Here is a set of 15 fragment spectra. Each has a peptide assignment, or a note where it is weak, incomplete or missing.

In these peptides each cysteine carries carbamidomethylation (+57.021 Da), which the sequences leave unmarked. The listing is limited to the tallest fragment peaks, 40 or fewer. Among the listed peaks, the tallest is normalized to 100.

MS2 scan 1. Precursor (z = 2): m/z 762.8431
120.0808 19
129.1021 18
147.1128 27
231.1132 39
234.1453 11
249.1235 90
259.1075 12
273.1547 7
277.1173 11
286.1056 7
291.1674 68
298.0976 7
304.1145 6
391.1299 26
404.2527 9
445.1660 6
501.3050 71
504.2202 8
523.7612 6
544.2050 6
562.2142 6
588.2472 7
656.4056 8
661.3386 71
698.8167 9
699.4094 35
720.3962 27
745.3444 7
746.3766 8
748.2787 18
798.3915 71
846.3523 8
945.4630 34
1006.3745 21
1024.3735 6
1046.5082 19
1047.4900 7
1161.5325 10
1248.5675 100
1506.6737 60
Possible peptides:
* EFSDTFHCPIGSK - 0.99
Fragment annotation: [(1248.57, "y_11"), (249.12, "a_2"), (798.39, "y_7"), (661.34, "y_6"), (501.31, "y_5"), (291.17, "y_3"), (945.46, "y_8"), (147.11, "y_1"), (1006.37, "b_8-18"), (120.08, "imm(F)"), (1046.51, "y_9"), (129.10, "y_1-18"), (259.11, "b_2-18"), (277.12, "b_2"), (234.15, "y_2"), (1161.53, "y_10"), (404.25, "y_4"), (846.35, "b_7-18"), (298.10, "internal HC"), (273.15, "y_3-18"), (286.11, "internal SDT-18"), (523.76, "y_9^2"), (445.17, "internal FHC"), (1024.37, "b_8"), (304.11, "internal SDT"), (562.21, "b_5-18")]

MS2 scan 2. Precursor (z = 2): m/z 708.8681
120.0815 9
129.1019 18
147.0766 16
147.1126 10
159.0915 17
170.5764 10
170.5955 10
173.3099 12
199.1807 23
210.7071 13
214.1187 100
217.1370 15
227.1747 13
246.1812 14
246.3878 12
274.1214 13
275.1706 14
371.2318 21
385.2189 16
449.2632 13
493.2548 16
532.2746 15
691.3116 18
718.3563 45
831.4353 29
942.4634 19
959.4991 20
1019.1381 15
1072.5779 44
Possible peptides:
* VNMLQLWEQQK - 0.99
Fragment annotation: [(214.12, "b_2"), (718.36, "y_5"), (1072.58, "y_8"), (831.44, "y_6"), (959.50, "y_7"), (942.46, "y_7-17"), (129.10, "y_1-18"), (159.09, "imm(W)"), (385.22, "y_3-18"), (532.27, "y_4"), (275.17, "y_2"), (147.11, "y_1")]

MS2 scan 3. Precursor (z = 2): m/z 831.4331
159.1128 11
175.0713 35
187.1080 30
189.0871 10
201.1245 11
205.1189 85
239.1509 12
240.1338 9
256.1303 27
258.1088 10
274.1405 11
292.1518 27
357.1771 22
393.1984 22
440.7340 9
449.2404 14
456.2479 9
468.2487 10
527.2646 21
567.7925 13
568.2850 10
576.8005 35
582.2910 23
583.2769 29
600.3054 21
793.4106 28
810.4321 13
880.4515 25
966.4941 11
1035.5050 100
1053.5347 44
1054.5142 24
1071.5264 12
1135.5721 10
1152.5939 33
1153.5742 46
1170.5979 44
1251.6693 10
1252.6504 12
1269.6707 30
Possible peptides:
* QKIDDPLSSSVVTSSV - 0.99
Fragment annotation: [(205.12, "y_2"), (1153.57, "b_11-17"), (1053.53, "b_10-18"), (1170.60, "b_11"), (576.80, "b_11-18^2"), (175.07, "internal SS"), (1152.59, "b_11-18"), (1269.67, "b_12"), (187.11, "y_2-18"), (583.28, "b_5-17"), (793.41, "b_7-17"), (292.15, "y_3"), (880.45, "b_8-17"), (1054.51, "b_10-17"), (582.29, "b_5-18"), (393.20, "y_4"), (527.26, "b_10-18^2"), (600.31, "b_5"), (449.24, "b_8^2"), (810.43, "b_7"), (1252.65, "b_12-17"), (1071.53, "b_10"), (239.15, "b_2-18"), (201.12, "internal LS"), (274.14, "y_3-18"), (966.49, "b_9-18"), (1251.67, "b_12-18"), (189.09, "internal TS"), (468.25, "b_4-17"), (240.13, "b_2-17")]

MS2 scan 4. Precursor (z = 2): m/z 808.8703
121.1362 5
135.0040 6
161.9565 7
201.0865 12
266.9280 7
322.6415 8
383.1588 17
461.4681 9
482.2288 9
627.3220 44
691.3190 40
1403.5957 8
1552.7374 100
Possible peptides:
* (-17.03)-QAAEVNSDKPM(+15.99)GSQR - 0.60
Fragment annotation: [(627.32, "y_6-64"), (691.32, "y_6"), (383.16, "b_4"), (482.23, "b_5")]

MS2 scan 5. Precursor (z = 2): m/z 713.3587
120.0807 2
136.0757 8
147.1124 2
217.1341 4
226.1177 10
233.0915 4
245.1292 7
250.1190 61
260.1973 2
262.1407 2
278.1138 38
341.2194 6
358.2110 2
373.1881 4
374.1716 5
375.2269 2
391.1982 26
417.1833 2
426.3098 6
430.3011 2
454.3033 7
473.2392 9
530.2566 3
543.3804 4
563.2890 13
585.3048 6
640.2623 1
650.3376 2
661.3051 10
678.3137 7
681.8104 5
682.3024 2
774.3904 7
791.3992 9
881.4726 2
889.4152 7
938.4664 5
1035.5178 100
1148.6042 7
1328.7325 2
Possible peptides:
* NYIPFLDGMIDK - 0.99
Fragment annotation: [(1035.52, "y_9"), (250.12, "a_2"), (278.11, "b_2"), (391.20, "b_3"), (563.29, "y_5"), (661.31, "internal PFLDGM"), (473.24, "internal PFLD"), (791.40, "y_7"), (136.08, "imm(Y)"), (245.13, "internal PF"), (1148.60, "y_10"), (678.31, "y_6"), (938.47, "y_8"), (374.17, "b_3-17"), (217.13, "internal PF-28"), (373.19, "b_3-18"), (358.21, "internal IPF"), (262.14, "y_2"), (147.11, "y_1"), (375.23, "y_3"), (120.08, "imm(F)"), (417.18, "internal LDGM")]

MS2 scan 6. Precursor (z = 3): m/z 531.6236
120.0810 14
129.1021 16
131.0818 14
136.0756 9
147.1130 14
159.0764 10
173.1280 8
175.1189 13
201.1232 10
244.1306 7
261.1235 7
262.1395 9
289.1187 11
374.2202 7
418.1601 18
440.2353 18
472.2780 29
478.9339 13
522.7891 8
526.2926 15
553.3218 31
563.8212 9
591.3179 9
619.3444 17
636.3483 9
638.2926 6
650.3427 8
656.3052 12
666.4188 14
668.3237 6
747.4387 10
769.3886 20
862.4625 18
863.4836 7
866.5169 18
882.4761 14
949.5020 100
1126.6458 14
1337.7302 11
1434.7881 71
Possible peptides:
* SAPPNPYSIILQHR - 0.99
Fragment annotation: [(1434.79, "y_12"), (553.32, "y_4"), (866.52, "y_7"), (440.24, "y_3"), (1126.65, "y_9"), (131.08, "a_2"), (478.93, "y_12^3"), (175.12, "y_1"), (656.31, "internal PPNPYS"), (1337.73, "y_11"), (159.08, "b_2"), (563.82, "y_9^2"), (136.08, "imm(Y)")]

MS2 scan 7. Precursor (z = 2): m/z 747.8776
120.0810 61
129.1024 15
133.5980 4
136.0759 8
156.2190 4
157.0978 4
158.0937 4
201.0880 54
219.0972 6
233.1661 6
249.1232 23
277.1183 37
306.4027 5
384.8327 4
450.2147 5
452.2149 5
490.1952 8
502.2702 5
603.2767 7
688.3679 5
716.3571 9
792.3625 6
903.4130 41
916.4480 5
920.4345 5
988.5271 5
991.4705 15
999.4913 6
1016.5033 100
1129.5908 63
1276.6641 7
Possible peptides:
* VGEKPNYDLLFEA - 0.90
Fragment annotation: [(1016.50, "b_9"), (1129.59, "b_10"), (120.08, "imm(F)"), (201.09, "y_2-18"), (903.41, "b_8"), (277.12, "internal FE"), (249.12, "internal FE-28"), (129.10, "a_2"), (136.08, "imm(Y)"), (490.20, "internal PNYD"), (1276.66, "b_11"), (603.28, "internal PNYDL"), (999.49, "b_9-17"), (219.10, "y_2"), (452.21, "b_8^2"), (157.10, "b_2")]

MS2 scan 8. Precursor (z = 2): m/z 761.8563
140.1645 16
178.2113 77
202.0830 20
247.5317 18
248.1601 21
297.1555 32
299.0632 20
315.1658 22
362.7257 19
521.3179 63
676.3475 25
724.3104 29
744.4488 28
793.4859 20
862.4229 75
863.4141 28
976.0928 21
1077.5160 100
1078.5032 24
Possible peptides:
* LSNMSQGEAEDLTK - 0.90
Fragment annotation: [(1077.52, "y_10"), (862.42, "y_8"), (297.16, "b_3-18"), (676.35, "y_6"), (315.17, "b_3"), (248.16, "y_2"), (202.08, "internal SN")]

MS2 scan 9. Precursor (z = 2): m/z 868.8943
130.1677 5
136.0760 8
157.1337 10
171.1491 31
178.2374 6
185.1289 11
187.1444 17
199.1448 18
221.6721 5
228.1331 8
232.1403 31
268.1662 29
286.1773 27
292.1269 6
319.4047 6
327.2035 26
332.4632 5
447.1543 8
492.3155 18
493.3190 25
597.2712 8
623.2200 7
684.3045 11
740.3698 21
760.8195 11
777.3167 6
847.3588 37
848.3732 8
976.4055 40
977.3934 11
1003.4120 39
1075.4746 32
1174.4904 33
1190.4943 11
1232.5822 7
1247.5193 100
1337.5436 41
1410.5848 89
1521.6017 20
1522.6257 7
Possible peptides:
* VVQYGDVEYSSYDGR - 0.99
Fragment annotation: [(1247.52, "y_11"), (1410.58, "y_12"), (976.41, "y_8"), (847.36, "y_7"), (1075.47, "y_9"), (171.15, "a_2"), (232.14, "y_2"), (327.20, "b_3"), (1521.60, "y_13-17"), (199.14, "b_2"), (684.30, "y_6"), (760.82, "y_13-18^2"), (1190.49, "y_10"), (228.13, "internal VQ"), (136.08, "imm(Y)"), (597.27, "y_5")]

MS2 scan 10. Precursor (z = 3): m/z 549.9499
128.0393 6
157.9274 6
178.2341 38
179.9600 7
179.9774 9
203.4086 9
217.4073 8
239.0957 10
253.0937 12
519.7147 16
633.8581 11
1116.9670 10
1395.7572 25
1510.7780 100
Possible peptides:
* HDEWRPAERPVQK - 0.90
Fragment annotation: [(1510.78, "y_12"), (1395.76, "y_11"), (253.09, "b_2"), (633.86, "y_10^2")]

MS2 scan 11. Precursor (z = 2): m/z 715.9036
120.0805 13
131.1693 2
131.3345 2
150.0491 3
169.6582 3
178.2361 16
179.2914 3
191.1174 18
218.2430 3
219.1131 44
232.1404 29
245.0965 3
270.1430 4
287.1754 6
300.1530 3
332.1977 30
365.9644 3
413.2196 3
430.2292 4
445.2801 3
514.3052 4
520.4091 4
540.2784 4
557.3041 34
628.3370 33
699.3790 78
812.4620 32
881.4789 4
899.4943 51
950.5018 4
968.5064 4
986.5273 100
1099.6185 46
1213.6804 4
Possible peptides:
* AFLLSSLAAPLDGR - 0.99
Fragment annotation: [(986.53, "y_10"), (699.38, "y_7"), (899.49, "y_9"), (1099.62, "y_11"), (219.11, "b_2"), (557.30, "y_5"), (628.34, "y_6"), (812.46, "y_8"), (332.20, "b_3"), (232.14, "y_2"), (191.12, "a_2"), (120.08, "imm(F)"), (540.28, "y_5-17"), (514.31, "b_5-18"), (881.48, "y_9-18"), (445.28, "b_4")]

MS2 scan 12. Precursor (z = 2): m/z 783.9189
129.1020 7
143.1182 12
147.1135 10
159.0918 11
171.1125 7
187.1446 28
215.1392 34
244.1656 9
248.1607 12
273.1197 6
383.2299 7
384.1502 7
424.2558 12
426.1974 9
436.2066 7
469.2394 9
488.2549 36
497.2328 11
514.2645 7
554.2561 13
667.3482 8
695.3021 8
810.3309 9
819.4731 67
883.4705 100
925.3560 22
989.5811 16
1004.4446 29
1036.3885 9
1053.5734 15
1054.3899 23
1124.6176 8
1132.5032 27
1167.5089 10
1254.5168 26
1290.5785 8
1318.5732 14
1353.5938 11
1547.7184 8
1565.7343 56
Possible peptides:
* GITGNAGIPAVQPM(+15.99)PK - 0.90
Fragment annotation: [(883.47, "y_8"), (819.47, "y_8-64"), (488.25, "y_4"), (989.58, "y_10-64"), (1053.57, "y_10"), (554.26, "b_7-17"), (424.26, "y_4-64"), (143.12, "a_2"), (497.23, "b_6-17"), (147.11, "y_1"), (244.17, "y_2"), (426.20, "b_5-17"), (667.35, "b_8-17"), (1124.62, "y_11"), (171.11, "b_2"), (514.26, "b_6"), (129.10, "y_1-18"), (273.12, "internal TGN")]

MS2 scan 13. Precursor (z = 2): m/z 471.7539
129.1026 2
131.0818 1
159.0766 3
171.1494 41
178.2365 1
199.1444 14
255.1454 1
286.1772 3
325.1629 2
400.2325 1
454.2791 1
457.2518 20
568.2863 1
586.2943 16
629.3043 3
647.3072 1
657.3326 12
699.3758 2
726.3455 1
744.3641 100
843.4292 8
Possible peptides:
* VVSAEGGARP - 0.99
Fragment annotation: [(744.36, "y_8"), (171.15, "a_2"), (457.25, "y_5"), (586.29, "y_6"), (199.14, "b_2"), (657.33, "y_7"), (843.43, "y_9"), (159.08, "internal SA"), (286.18, "b_3"), (131.08, "internal SA-28"), (255.15, "y_2-17"), (568.29, "y_6-18"), (400.23, "y_4")]

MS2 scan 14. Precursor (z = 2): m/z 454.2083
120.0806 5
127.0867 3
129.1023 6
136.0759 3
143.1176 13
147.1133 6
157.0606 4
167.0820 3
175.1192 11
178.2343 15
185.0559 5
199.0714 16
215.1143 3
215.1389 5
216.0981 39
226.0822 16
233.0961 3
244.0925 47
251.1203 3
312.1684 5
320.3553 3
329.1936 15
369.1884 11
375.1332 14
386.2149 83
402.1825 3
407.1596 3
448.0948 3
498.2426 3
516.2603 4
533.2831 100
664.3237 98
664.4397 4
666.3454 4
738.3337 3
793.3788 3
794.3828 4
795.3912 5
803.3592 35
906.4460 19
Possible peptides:
* NEMFGPGR - 0.99
Fragment annotation: [(533.28, "y_5"), (664.32, "y_6"), (386.21, "y_4"), (244.09, "b_2"), (216.10, "a_2"), (226.08, "b_2-18"), (329.19, "y_3"), (375.13, "b_3"), (369.19, "y_4-17"), (175.12, "y_1"), (312.17, "y_3-17"), (120.08, "imm(F)"), (516.26, "y_5-17"), (215.11, "y_2-17")]

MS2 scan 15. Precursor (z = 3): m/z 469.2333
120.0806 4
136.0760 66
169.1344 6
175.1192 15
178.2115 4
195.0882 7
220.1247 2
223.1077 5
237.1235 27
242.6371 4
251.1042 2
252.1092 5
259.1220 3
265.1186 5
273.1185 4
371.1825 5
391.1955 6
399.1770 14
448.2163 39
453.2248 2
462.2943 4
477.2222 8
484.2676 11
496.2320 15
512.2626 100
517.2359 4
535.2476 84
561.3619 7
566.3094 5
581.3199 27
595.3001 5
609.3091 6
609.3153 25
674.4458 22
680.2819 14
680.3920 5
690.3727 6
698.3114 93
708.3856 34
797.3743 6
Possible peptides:
* GHGFLPVYSGTDR - 0.99
Fragment annotation: [(512.26, "b_5"), (698.31, "y_6"), (535.25, "y_5"), (136.08, "imm(Y)"), (448.22, "y_4"), (708.39, "b_7"), (581.32, "a_6"), (609.32, "b_6"), (175.12, "y_1"), (399.18, "b_4"), (484.27, "a_5"), (195.09, "b_2"), (391.20, "y_3"), (690.37, "b_7-18"), (797.37, "y_7"), (252.11, "b_3"), (680.39, "a_7"), (223.11, "internal YS-28"), (371.18, "a_4"), (517.24, "y_5-18"), (120.08, "imm(F)"), (273.12, "y_2-17"), (259.12, "y_5-18^2"), (251.10, "internal YS")]

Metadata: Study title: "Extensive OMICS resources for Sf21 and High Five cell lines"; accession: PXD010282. Organisms in this study: Spodoptera frugiperda and Trichoplusia ni. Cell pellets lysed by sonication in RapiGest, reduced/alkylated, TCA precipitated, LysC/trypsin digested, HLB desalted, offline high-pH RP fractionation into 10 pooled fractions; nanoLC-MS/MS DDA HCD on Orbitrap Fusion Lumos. Digestion protease: trypsin. Fragments with a clear isotope pattern were recalculated as singly charged ions.